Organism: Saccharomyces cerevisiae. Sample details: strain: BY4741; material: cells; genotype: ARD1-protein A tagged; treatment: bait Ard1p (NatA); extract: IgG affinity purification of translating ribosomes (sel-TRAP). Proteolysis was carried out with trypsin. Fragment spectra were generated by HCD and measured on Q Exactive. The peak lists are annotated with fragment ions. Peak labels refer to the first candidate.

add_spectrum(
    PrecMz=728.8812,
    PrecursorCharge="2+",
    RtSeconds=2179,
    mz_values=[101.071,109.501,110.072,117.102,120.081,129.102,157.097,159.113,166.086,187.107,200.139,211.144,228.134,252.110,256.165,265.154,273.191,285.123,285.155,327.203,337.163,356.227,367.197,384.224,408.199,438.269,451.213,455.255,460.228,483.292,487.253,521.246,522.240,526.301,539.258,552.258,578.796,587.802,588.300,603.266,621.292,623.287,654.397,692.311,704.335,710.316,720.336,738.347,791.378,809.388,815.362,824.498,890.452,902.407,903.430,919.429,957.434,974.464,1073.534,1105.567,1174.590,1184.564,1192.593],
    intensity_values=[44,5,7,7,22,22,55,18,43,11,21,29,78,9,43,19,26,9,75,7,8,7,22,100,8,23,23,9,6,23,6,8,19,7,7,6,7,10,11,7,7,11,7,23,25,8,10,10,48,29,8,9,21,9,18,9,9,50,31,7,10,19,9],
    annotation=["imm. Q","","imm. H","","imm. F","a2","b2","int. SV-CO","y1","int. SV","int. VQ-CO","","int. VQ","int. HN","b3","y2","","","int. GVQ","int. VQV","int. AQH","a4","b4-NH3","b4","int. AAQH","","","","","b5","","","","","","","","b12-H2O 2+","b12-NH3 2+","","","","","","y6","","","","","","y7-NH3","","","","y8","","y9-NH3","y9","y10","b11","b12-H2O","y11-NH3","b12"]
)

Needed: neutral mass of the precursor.
1455.748 Da, obtained as 2 × (m/z − 1.00728).

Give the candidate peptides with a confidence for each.
  VGVQVAAQHNTSVF, 99%

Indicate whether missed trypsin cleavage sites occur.
No site was missed.